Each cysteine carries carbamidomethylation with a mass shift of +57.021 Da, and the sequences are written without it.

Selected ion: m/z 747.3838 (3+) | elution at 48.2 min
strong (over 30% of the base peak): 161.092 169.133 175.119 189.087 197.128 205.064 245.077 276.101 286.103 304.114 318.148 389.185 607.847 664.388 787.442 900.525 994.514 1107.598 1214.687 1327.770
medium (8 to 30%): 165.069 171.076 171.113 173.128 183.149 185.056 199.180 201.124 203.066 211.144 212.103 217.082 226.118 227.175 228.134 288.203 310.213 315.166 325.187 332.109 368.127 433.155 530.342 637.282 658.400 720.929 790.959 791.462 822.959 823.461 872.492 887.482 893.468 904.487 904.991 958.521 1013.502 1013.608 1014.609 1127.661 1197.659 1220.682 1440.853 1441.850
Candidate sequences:
- TSDEYGM(+15.99)LLSNLLEQNKIR (0.99)
Modifications: oxidation on M7; Molecular formula: C95H158N26O34S; Precursor error: +6.3 ppm; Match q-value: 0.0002; Source protein: Type III pantothenate kinase (coaX, C7G5P8); Protein positions: 35-53; Precursor neutral mass: 2239.130 Da; Stretches of unproven order: T1-S2, G6-M7, N16-K17
Peak annotations: 1214.687 (y10), 787.442 (y6), 161.092 (a2), 900.525 (y7), 286.103 (b3-H2O), 189.087 (b2), 304.114 (b3), 175.119 (y1), 245.077 (internal DE), 664.388 (y11 2+), 318.148 (internal GM(+15.99)L), 205.064 (internal GM(+15.99)), 1327.770 (y11), 607.847 (y10 2+), 658.400 (y5), 1127.661 (y9), 720.929 (y12 2+), 791.462 (y14-CH4SO 2+ M+1), 823.461 (y14 2+ M+1), 217.082 (internal DE-CO), 171.076 (b2-H2O), 1014.609 (y8 M+1), 201.124 (internal LS), 368.127 (internal YGM(+15.99)), 790.959 (y14-CH4SO 2+), 433.155 (b4), 530.342 (y4), 1013.608 (y8), 288.203 (y2), 904.991 (y15 2+ M+1), 332.109 (internal SDE), 199.180 (internal LL-CO), 872.492 (y15-CH4SO 2+), 1441.850 (y12 M+1), 173.128 (internal LS-CO), 904.487 (y15 2+), 315.166 (internal LSN), 822.959 (y14 2+), 227.175 (internal LL), 185.056 (internal SD-H2O), 1440.853 (y12), 228.134 (internal NL), 203.066 (internal SD), 1197.659 (y10-NH3)

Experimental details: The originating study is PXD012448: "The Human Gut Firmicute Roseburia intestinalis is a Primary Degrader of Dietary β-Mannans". Organism(s): Roseburia intestinalis L1-82. The sample: strain: L1-82; genome: PRJNA30005; medium: YCFA with 0.5% acetylated galactoglucomannan; time: mid-exponential phase. Cleaved with trypsin. The fragmentation method was HCD, and the measurements were made on Q Exactive.